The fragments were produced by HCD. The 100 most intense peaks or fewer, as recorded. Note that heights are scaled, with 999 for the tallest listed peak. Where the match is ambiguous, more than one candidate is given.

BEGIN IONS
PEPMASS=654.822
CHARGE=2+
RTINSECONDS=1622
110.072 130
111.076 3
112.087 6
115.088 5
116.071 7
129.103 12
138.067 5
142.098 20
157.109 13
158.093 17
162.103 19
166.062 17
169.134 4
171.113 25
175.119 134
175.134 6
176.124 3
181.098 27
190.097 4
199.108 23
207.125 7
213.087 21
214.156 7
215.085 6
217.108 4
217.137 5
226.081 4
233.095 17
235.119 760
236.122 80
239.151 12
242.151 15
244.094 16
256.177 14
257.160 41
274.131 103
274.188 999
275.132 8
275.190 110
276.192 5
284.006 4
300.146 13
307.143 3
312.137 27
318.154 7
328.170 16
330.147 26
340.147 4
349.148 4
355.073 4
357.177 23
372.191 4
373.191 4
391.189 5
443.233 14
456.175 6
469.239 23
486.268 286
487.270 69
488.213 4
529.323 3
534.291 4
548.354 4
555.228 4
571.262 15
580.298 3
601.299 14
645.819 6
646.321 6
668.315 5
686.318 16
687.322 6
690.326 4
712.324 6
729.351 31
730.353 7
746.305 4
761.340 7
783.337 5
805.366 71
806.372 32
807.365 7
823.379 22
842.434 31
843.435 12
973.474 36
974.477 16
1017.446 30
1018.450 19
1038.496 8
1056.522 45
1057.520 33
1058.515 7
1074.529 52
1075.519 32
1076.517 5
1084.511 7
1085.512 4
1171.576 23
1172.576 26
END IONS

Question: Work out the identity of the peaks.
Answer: 274.188 = y_2 | 235.119 = b_2 | 486.268 = y_4 | 175.119 = y_1 | 110.072 = imm(H) | 275.190 = y_2 13C | 236.122 = b_2 13C | 805.366 = b_7-18 | 487.270 = y_4 13C | 1074.529 = y_9 | 1056.522 = y_9-18 | 257.160 = y_2-17 | 973.474 = y_8 | 1057.520 = y_9-18 13C | 806.372 = b_7-18 13C | 729.351 = y_6 | 842.434 = y_7 | 1017.446 = b_9-18 | 312.137 = int PTM-18 | 181.098 = int PT-18 | 1172.576 = y_10 13C | 330.147 = int PTM | 171.113 = int PT-28 | 357.177 = int LQD | 469.239 = y_4-17 | 1171.576 = y_10 | 199.108 = int PT | 823.379 = b_7 | 213.087 = int DP | 1018.450 = b_9-18 13C | 158.093 = y_1-17 | 233.095 = int TM | 974.477 = y_8 13C | 686.318 = int PTMLQD | 244.094 = int QD | 242.151 = int LQ | 443.233 = int PTML | 256.177 = y_2-18 | 601.299 = y_5 | 157.109 = y_1-18 | 843.435 = y_7 13C | 318.154 = b_3-18 | 730.353 = y_6 13C | 1058.515 = y_9-18 13C2 | 207.125 = a_2 | 214.156 = int LQ-28 | 712.324 = y_6-17 | 687.322 = int PTMLQD 13C | 456.175 = int QDPD | 215.085 = int TM-18 | 645.819 = precursor-18(2+) | 646.321 = precursor-18(2+) 13C | 112.087 = imm(R-17) | 276.192 = y_2 13C2 | 217.108 = b_2-18 | 373.191 = int MLQ | 372.191 = y_3-17 | 111.076 = imm(H) 13C | 176.124 = y_1 13C | 580.298 = b_5

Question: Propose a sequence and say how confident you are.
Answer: HPTMLQDPDVR
Chance of being right: 99%

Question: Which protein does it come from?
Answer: Sorting nexin-1 (SNX1, Q13596), residues 252 to 262.

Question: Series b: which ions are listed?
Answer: b2, b5 and b7.

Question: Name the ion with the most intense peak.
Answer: Ion: y_2. m/z: 274.188. Corresponds to the last 2 residues (VR), charge 1+.